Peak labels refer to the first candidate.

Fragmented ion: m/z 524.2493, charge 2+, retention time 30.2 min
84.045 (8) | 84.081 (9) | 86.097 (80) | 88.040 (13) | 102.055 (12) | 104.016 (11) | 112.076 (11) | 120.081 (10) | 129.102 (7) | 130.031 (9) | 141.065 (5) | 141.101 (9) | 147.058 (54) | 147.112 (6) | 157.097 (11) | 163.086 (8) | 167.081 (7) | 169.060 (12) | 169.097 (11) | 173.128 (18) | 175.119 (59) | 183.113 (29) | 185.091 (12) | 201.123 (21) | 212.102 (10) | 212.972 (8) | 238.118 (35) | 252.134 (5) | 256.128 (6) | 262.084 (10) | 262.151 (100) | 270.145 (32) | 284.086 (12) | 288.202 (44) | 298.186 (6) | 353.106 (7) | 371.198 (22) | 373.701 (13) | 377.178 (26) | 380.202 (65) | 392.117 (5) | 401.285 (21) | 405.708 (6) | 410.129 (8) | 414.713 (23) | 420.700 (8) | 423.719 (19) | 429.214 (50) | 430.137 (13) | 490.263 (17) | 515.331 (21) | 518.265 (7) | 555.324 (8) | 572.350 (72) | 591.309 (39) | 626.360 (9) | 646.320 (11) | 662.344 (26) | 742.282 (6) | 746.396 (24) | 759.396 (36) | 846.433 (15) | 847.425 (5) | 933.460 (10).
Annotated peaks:
y1: 175.119
y2: 288.202
y3: 401.285
y4: 515.331
y5: 572.350
y6: 746.396
y6++: 373.701
y5-NH3: 555.324
b2-H2O: 169.060
b3-H2O: 284.086
b7-H2O: 742.282
a1: 102.055
Imm-E-H2O: 84.045
Imm-L/I: 86.097
Imm-D: 88.040
Interpretation: EGDC[Propionamide]GNILR (high, 99%)
Modified residues: propionamide on C4; Chemical formula: C41H70N14O16S; Calculated monoisotopic mass: 1046.4815 Da; Precursor mass error: +2.4 ppm; Share of listed intensity explained: 31%; Bonds covered: 6 of 8; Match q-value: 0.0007; Source protein: Thialysine N-epsilon-acetyltransferase (SAT2, Q7PCJ8); Residues: 11-19; Protein's organism: Bos taurus; Precursor neutral mass: 1046.484 Da

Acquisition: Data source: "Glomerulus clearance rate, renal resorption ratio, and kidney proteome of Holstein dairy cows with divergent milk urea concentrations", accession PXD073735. The sample was prepared from Bos taurus. The sample: strain: German Holstein; material: kidney cortex and medulla; medium: total mixed ration, 15% crude protein. For digestion, trypsin was used. What were the spectra measured on? Q Exactive HF.